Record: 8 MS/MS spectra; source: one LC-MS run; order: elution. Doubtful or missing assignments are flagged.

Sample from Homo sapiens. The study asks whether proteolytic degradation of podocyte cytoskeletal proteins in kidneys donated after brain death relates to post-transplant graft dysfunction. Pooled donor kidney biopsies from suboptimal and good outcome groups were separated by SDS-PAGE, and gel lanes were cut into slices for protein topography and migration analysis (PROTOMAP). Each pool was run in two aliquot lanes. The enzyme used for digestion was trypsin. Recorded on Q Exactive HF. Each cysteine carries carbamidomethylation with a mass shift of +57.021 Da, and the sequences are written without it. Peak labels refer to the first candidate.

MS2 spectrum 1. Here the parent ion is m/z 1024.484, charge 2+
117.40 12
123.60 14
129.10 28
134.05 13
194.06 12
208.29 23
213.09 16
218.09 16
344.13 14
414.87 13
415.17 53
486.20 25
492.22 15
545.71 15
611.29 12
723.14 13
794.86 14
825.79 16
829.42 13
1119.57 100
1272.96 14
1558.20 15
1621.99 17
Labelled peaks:
| m/z | ion |
|---|---|
| 1119.57 | y8 |
| 213.09 | b2 |
| 344.13 | b3 |
| 415.17 | b4 |
| 486.20 | b5 |
Candidate sequences: {"(+26.02)-EGMAALQSDPWQQELYR": "40%"}

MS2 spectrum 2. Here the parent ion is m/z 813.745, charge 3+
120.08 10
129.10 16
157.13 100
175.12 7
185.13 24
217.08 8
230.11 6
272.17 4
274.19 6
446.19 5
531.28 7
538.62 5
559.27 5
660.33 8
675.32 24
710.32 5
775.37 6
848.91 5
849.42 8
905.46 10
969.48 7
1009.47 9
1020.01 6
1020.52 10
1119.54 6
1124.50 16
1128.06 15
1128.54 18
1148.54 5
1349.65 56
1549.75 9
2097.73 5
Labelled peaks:
| m/z | ion |
|---|---|
| 175.12 | y1 |
| 274.19 | y2 |
| 531.28 | y4 |
| 660.33 | y5 |
| 1009.47 | y7 |
| 1124.50 | y8 |
| 1349.65 | y10 |
| 675.32 | y10^2+ |
| 1549.75 | y12 |
| 775.37 | y12^2+ |
| 848.91 | y13^2+ |
| 905.46 | y14^2+ |
| 969.48 | y15^2+ |
| 1020.01 | y16^2+ |
| 1128.06 | y18^2+ |
| 185.13 | b2 |
| 1119.54 | y18-NH3^2+ |
| 157.13 | a2 |
| 217.08 | internal DT |
| 230.11 | internal TQ |
| 446.19 | internal DTTQ |
| 120.08 | Imm-F |
| 1020.52 | y16^2+ 13C |
Candidate sequences: {"AIDTTQLFSLPKDFW(+15.99)EQEVR": "75%"}

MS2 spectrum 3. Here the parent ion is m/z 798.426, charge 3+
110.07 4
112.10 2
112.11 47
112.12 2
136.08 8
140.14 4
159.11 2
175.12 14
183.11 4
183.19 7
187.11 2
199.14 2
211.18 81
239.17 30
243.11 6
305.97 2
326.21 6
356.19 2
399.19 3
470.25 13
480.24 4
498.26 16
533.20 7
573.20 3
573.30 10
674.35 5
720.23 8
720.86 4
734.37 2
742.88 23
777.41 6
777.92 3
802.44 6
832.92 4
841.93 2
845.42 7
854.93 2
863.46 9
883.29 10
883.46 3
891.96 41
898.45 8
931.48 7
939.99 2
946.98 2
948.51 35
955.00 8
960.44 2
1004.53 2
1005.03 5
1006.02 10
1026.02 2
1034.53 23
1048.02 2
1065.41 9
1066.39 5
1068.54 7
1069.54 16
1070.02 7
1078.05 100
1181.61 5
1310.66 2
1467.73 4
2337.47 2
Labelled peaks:
| m/z | ion |
|---|---|
| 175.12 | y1 |
| 470.25 | y4 |
| 845.42 | y7 |
| 742.88 | y13^2+ |
| 863.46 | y15^2+ |
| 891.96 | y16^2+ |
| 948.51 | y17^2+ |
| 1006.02 | y18^2+ |
| 1034.53 | y19^2+ |
| 1078.05 | y20^2+ |
| 239.17 | b2 |
| 326.21 | b3 |
| 498.26 | b5 |
| 1467.73 | y13-NH3 |
| 734.37 | y13-NH3^2+ |
| 854.93 | y15-NH3^2+ |
| 883.46 | y16-NH3^2+ |
| 939.99 | y17-NH3^2+ |
| 1026.02 | y19-NH3^2+ |
| 1069.54 | y20-NH3^2+ |
| 480.24 | b5-H2O |
| 211.18 | a2 |
| 110.07 | Imm-H |
Candidate sequences: {"(+26.02)-VLSGDLGQLPTGIRDFVEHSAR": "80%"}

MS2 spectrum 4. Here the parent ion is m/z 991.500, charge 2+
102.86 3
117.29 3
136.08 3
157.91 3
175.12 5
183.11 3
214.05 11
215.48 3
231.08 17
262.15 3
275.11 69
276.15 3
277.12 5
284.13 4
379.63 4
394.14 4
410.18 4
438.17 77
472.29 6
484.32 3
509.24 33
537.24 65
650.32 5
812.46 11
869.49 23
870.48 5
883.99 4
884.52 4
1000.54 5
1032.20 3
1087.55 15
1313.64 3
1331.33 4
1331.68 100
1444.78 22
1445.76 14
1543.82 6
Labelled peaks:
| m/z | ion |
|---|---|
| 1331.68 | y11 |
| 1543.82 | y13 |
| 438.17 | b4 |
| 537.24 | b5 |
| 650.32 | b6 |
| 472.29 | y4-H2O |
| 1313.64 | y11-H2O |
| 410.18 | a4 |
| 509.24 | a5 |
| 136.08 | Imm-Y |
Candidate sequences: {"NAHDVLFSMYAELKSQK picked at isotope +1": "60%"}

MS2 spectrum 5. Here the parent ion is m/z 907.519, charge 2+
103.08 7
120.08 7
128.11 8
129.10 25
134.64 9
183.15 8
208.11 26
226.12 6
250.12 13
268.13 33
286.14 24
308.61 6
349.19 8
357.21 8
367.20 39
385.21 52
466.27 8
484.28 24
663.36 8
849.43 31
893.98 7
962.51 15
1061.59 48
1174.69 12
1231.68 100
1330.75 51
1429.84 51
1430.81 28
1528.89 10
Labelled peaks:
| m/z | ion |
|---|---|
| 663.36 | y5 |
| 849.43 | y6 |
| 962.51 | y7 |
| 1061.59 | y8 |
| 1174.69 | y9 |
| 1231.68 | y10 |
| 1330.75 | y11 |
| 1429.84 | y12 |
| 1528.89 | y13 |
| 286.14 | b2 |
| 385.21 | b3 |
| 484.28 | b4 |
| 268.13 | b2-H2O |
| 367.20 | b3-H2O |
| 466.27 | b4-H2O |
| 357.21 | a3 |
| 120.08 | Imm-F |
Candidate sequences: {"(+42.01)-DKVVVGIVLWNIFNR": "85%"}
From protein: Apoptosis-inducing factor 1, mitochondrial (AIFM1, O95831); Order taken from the database: D1-K2, N11-R15

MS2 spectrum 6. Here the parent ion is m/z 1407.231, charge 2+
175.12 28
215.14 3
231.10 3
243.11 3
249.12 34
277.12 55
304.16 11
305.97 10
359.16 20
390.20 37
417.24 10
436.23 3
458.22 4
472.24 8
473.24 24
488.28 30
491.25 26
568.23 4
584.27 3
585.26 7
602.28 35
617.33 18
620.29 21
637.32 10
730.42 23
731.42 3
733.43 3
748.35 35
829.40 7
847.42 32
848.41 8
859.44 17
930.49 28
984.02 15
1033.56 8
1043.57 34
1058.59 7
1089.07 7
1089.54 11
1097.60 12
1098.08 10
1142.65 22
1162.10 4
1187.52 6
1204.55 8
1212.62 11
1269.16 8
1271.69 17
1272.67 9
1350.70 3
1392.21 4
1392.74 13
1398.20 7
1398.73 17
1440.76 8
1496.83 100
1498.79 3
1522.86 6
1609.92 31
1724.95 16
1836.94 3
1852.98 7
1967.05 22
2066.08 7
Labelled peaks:
| m/z | ion |
|---|---|
| 175.12 | y1 |
| 304.16 | y2 |
| 417.24 | y3 |
| 488.28 | y4 |
| 617.33 | y5 |
| 730.42 | y6 |
| 859.44 | y7 |
| 930.49 | y8 |
| 1043.57 | y9 |
| 1142.65 | y10 |
| 1271.69 | y11 |
| 1496.83 | y13 |
| 1609.92 | y14 |
| 1724.95 | y15 |
| 1852.98 | y16 |
| 1967.05 | y17 |
| 984.02 | y17^2+ |
| 2066.08 | y18 |
| 1033.56 | y18^2+ |
| 1097.60 | y19^2+ |
| 1162.10 | y20^2+ |
| 1212.62 | y21^2+ |
| 1269.16 | y22^2+ |
| 1350.70 | y23^2+ |
| 277.12 | b2 |
| 390.20 | b3 |
| 491.25 | b4 |
| 620.29 | b5 |
| 748.35 | b6 |
| 847.42 | b7 |
| 1089.54 | b9 |
| 1204.55 | b10 |
| 1089.07 | y19-NH3^2+ |
| 473.24 | b4-H2O |
| 602.28 | b5-H2O |
| 829.40 | b7-H2O |
| 1187.52 | b10-NH3 |
| 249.12 | a2 |
| 1398.20 | precursor-H2O^2+ |
| 1398.73 | precursor-NH3^2+ |
| 215.14 | internal LT |
| 231.10 | internal TE |
| 243.11 | internal NQ |
| 359.16 | internal TEQ |
| 472.24 | internal LTEQ |
Candidate sequences: {"(+26.02)-SYLTEQVNQDLPKEVLAELEALER": "90%"}
From protein: Phosphoenolpyruvate carboxykinase [GTP], mitochondrial (PCK2, Q16822); Order taken from the database: P12-K13

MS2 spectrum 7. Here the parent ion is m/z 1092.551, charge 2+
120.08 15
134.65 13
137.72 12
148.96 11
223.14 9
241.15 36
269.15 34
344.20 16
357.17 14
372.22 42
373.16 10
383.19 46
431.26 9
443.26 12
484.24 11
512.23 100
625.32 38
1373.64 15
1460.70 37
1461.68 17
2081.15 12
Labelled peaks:
| m/z | ion |
|---|---|
| 372.22 | y3 |
| 1460.70 | y12 |
| 269.15 | b2 |
| 383.19 | b3 |
| 512.23 | b4 |
| 625.32 | b5 |
| 1373.64 | b12-NH3 |
| 241.15 | a2 |
| 484.24 | a4 |
| 357.17 | internal LNE |
| 120.08 | Imm-F |
Candidate sequences: {"(+26.02)-ELNELVSAIEEHFFQPQK": "40%"}

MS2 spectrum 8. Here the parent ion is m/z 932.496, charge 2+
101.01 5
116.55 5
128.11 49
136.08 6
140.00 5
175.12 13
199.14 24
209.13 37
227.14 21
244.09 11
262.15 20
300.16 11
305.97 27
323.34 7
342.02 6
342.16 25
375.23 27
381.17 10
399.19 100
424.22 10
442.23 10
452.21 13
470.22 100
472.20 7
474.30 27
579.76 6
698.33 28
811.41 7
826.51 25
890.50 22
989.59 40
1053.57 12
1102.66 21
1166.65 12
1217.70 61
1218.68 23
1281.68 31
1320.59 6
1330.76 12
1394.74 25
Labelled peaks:
| m/z | ion |
|---|---|
| 175.12 | y1 |
| 262.15 | y2 |
| 375.23 | y3 |
| 474.30 | y4 |
| 890.50 | y8 |
| 1053.57 | y9 |
| 1166.65 | y10 |
| 1281.68 | y11 |
| 1394.74 | y12 |
| 227.14 | b2 |
| 342.16 | b3 |
| 399.19 | b4 |
| 470.22 | b5 |
| 698.33 | b7 |
| 811.41 | b8 |
| 826.51 | y8-CH4SO |
| 1102.66 | y10-CH4SO |
| 209.13 | b2-H2O |
| 381.17 | b4-H2O |
| 452.21 | b5-H2O |
| 128.11 | a1 |
| 199.14 | a2 |
| 442.23 | a5 |
| 244.09 | internal ADG |
| 300.16 | internal AID |
| 136.08 | Imm-Y |
Candidate sequences: {"(+42.01)-LADGAIDLYAM(+15.99)VVVLSR": "85%"}
From protein: Very long-chain specific acyl-CoA dehydrogenase, mitochondrial (ACADVL, P49748); Order taken from the database: L1-A2, A10-V13